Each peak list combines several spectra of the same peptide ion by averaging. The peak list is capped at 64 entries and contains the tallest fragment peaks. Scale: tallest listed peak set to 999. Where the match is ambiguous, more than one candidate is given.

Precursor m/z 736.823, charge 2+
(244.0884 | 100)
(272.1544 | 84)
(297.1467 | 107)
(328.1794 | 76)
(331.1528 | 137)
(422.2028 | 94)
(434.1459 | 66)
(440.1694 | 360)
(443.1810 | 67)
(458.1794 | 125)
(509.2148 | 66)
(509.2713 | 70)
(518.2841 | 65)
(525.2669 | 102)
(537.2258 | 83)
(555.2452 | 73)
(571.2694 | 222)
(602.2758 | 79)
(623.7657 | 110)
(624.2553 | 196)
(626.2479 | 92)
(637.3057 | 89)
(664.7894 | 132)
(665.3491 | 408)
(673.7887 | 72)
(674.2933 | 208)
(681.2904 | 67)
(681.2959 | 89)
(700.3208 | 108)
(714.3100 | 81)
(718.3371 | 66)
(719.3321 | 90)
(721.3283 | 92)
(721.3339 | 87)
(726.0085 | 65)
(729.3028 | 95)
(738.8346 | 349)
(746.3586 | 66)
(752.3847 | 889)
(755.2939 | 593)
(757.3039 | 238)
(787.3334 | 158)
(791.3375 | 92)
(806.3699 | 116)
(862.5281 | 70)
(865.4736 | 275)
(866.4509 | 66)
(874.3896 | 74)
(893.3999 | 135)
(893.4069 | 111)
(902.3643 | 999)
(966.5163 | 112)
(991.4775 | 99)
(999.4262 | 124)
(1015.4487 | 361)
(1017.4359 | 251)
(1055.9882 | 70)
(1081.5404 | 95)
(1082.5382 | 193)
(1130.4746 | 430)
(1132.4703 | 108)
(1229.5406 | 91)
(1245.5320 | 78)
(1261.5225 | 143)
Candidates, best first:
* ENVDIFMSDMSGK (prob. 99%)
Chemical formula: C61H97N15O23S2
Theoretical neutral mass: 1471.6323 Da
Backbone bonds with an ion: 8 of 12
Labelled peaks:
* 422.2028 = y4
* 537.2258 = y5
* 624.2553 = y6
* 755.2939 = y7
* 902.3643 = y8
* 1015.4487 = y9
* 1130.4746 = y10
* 1229.5406 = y11
* 244.0884 = b2
* 458.1794 = b4
* 571.2694 = b5
* 718.3371 = b6
* 443.1810 = y8-NH3++
* 440.1694 = b4-H2O
* 700.3208 = b6-H2O
* 328.1794 = internal-VDI

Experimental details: The biological source of the sample is Zea mays. The method of fragmentation was CID.